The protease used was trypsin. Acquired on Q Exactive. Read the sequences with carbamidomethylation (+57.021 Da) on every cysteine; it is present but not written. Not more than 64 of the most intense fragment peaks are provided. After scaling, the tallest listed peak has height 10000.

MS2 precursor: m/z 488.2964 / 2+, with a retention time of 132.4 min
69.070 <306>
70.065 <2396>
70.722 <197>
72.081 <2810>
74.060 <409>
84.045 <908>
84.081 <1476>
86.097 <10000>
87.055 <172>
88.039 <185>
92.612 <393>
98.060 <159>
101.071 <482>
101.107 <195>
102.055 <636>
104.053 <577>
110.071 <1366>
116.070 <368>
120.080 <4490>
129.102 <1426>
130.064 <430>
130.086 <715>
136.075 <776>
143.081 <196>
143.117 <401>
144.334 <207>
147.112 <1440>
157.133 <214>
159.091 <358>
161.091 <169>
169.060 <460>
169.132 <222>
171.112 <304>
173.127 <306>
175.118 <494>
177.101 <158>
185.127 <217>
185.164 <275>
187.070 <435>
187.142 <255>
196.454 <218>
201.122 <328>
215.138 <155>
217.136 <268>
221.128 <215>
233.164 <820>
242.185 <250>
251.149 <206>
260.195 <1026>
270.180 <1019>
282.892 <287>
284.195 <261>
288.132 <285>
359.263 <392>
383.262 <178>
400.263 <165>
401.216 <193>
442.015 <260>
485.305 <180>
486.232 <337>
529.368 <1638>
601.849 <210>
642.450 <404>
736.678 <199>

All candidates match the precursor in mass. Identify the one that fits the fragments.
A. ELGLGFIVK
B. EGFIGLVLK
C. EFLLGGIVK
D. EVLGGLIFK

Choice B, EGFIGLVLK. Matches (b and y ions) = 2 for A, 6 for B, 2 for C and 1 for D.

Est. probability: 0.99
Matched peaks:
Imm-V 72.081
Imm-E-H2O 84.045
Imm-K-NH3 84.081
Imm-L/I 86.097
Imm-K 101.107
a1 102.055
Imm-F 120.080
y1-H2O 129.102
y1-NH3 130.086
int IG-CO 143.117
y1 147.112
b2-H2O 169.060
int IG 171.112
b2 187.070
y2-H2O 242.185
y2 260.195
int GLV 270.180
int IGL 284.195
y3 359.263
int IGLV 383.262
b5-H2O 486.232
y5 529.368
y6 642.450